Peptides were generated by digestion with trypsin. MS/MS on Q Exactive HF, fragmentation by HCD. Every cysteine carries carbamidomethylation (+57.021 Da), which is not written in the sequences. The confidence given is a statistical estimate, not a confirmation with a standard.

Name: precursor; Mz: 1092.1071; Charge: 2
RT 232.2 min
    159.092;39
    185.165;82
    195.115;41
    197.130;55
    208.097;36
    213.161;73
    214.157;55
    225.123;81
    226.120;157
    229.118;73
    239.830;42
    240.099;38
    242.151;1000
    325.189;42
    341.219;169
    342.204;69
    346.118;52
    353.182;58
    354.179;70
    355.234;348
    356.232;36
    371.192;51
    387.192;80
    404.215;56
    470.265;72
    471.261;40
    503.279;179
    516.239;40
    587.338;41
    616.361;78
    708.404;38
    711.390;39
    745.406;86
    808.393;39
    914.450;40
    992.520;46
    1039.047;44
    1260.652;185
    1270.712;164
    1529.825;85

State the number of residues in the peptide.
It has 19 residues.

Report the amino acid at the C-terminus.
K, lysine.

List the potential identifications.
LQLVEAGLVECLLEIVQEK
Assignment confidence: 0.99

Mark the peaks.
y_3+ 404.215, y_4+ 503.279, y_5+ 616.361, y_6+ 745.406, y_10+ 1260.652, y_13+ 1529.825, b_2+ 242.151, b_3+ 355.234, y_3-NH3+ 387.192, b_2-NH3+ 225.123, a_2+ 214.157, int. LV-CO 185.165, int. LV 213.161, int. VE 229.118, int. QLV 341.219, int. LVE 342.204, int. EAGL 371.192, int. QLVE 470.265

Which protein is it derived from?
Rap1 GTPase-GDP dissociation stimulator 1 (RAP1GDS1, A0ABI7Y9G1), residues 259 to 277.

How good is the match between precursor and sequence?
Calculated m/z: 1092.1032; error: +3.5 ppm.

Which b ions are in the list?
b2 and b3.

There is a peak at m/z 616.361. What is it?
The ion y_5+ gives the peak at m/z 616.361; it corresponds to the last 5 residues (IVQEK), charge 1+.